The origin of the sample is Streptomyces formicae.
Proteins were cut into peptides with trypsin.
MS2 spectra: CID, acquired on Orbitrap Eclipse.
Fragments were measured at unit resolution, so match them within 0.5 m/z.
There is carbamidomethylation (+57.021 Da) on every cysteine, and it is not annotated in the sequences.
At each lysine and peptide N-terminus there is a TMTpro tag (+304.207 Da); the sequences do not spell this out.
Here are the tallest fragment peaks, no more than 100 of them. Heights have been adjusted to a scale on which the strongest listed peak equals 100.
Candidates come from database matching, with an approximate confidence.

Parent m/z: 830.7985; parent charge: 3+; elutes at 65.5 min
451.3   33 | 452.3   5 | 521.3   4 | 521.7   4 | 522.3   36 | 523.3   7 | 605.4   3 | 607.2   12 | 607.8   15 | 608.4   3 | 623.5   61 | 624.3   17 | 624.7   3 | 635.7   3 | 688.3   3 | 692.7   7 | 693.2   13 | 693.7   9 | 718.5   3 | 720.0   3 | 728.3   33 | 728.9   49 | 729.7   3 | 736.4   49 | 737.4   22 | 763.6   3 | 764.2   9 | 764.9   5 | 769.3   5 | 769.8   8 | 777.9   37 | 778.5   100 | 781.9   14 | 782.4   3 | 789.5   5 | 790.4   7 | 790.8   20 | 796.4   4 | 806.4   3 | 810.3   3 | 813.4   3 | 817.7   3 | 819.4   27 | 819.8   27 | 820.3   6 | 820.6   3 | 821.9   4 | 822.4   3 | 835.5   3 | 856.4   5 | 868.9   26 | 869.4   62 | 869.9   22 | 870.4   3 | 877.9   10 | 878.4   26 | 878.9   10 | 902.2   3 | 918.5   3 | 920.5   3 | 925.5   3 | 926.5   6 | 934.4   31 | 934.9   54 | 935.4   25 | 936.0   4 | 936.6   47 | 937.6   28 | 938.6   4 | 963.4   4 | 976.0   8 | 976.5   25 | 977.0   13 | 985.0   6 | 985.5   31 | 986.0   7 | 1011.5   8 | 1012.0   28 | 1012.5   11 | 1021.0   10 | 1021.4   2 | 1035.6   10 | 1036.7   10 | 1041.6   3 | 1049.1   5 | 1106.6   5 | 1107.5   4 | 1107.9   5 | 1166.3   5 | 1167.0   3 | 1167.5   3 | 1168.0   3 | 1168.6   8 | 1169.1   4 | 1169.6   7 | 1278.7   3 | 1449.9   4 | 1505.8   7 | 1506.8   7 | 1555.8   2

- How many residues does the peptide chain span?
  Peptide length = 19 residues.

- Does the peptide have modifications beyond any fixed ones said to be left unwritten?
  Modifications to report: none.

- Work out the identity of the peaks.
  * 451.3 = y1
* 522.3 = y2
* 623.5 = y3
* 736.4 = y4
* 835.5 = y5
* 936.6 = y6
* 1035.6 = y7
* 1106.6 = y8
* 1449.9 = y12
* 789.5 = b5
* 926.5 = b6
* 1041.6 = b7
* 521.3 = b7 2+
* 607.8 = b9 2+
* 693.2 = b11 2+
* 728.3 = b12 2+
* 777.9 = b13 2+
* 878.4 = b15 2+
* 934.9 = b16 2+
* 985.0 = b17 2+
* 605.4 = y3-H2O
* 718.5 = y4-H2O
* 918.5 = y6-H2O
* 819.4 = b14-H2O 2+
* 868.9 = b15-H2O 2+
* 976.0 = b17-H2O 2+
* 1011.5 = b18-H2O 2+
* 452.3 = y1 isotope
* 523.3 = y2 isotope
* 624.3 = y3 isotope
* 737.4 = y4 isotope
* 1107.5 = y8 isotope

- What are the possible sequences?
  1. QLAATHDGDGNAVTVLTAK (0.99)